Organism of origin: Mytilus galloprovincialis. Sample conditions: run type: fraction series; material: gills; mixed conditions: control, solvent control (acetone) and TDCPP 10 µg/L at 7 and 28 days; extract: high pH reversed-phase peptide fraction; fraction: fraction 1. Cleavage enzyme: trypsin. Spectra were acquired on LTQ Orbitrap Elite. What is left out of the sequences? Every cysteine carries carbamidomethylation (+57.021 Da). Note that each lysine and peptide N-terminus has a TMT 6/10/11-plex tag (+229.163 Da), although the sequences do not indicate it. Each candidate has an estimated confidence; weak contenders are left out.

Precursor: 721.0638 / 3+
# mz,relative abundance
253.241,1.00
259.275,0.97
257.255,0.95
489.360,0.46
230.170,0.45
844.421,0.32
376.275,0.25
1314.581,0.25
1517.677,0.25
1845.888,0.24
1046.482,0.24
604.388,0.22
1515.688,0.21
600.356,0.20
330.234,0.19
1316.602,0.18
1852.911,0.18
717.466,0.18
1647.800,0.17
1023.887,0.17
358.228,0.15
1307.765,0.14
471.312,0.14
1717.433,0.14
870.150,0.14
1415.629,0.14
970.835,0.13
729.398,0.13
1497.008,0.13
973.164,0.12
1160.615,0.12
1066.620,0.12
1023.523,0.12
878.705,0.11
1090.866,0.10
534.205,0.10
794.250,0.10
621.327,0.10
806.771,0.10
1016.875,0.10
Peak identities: 376.275 is y(1), 489.360 is y(2), 604.388 is y(3), 717.466 is y(4), 358.228 is b(1), 471.312 is b(2), 600.356 is b(3), 729.398 is b(4), 844.421 is b(5), 1046.482 is b(7), 330.234 is a(1), 230.170 is whole tag
Candidates, best first:
1. QIEEDSDREILDIK (99%)
Formula: C87[13C]8H159N21[15N]2O33; Calculated monoisotopic mass: 2160.1680 Da; Precursor mass error: +0.7 ppm; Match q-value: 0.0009; Measured neutral mass: 2160.170 Da; Residues the ladder does not order: S6-D7, R8-I10